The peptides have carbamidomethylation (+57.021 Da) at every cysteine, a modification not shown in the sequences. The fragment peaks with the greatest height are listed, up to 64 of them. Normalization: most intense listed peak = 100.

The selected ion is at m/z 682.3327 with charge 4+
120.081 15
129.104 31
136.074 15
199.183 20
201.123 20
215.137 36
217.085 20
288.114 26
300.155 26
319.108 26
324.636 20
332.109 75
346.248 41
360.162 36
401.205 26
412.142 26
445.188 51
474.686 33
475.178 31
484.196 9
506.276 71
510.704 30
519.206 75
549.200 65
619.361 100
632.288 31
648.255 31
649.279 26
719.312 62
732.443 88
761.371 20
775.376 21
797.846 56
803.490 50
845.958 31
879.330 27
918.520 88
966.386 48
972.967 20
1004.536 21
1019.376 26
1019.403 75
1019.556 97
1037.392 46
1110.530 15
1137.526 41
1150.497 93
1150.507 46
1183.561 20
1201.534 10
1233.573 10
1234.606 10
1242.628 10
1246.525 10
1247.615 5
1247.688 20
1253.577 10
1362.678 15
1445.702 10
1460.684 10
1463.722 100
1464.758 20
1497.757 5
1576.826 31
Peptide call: NHCHVACSALITDDLTDAIICAKK
Certainty: secure
Modified residues: only the fixed ones | Theoretical neutral mass: 2725.2986 Da | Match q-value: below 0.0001 | Protein: Lysozyme-like protein 1 (LOC100517051, A0A8D0UA14) | Protein's organism: Sus scrofa | Residues whose order the peaks leave open: N1-C3, S8-A9, A22-K24
Peak annotations:
- 346.248: y3
- 506.276: y4
- 619.361: y5
- 732.443: y6
- 803.490: y7
- 918.520: y8
- 1019.556: y9
- 1247.688: y11
- 1362.678: y12
- 1463.722: y13
- 1576.826: y14
- 412.142: b3
- 549.200: b4
- 648.255: b5
- 324.636: b5 2+
- 719.312: b6
- 360.162: b6 2+
- 879.330: b7
- 1037.392: b9
- 519.206: b9 2+
- 1150.497: b10
- 632.288: b11 2+
- 797.846: b14 2+
- 1445.702: y13-H2O
- 474.686: b8-H2O 2+
- 475.178: b8-NH3 2+
- 1019.403: b9-H2O
- 1246.525: b11-NH3
- 215.137: int(IT)
- 300.155: int(DAI)
- 319.108: int(ACS)
- 332.109: int(TDD)
- 401.205: int(LTDA)

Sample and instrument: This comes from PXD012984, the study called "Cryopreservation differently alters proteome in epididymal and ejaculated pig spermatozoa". Sampled organism(s): Sus scrofa domesticus. Recorded for this sample: material: spermatozoa. Digestion: trypsin. Instrument | TripleTOF 5600.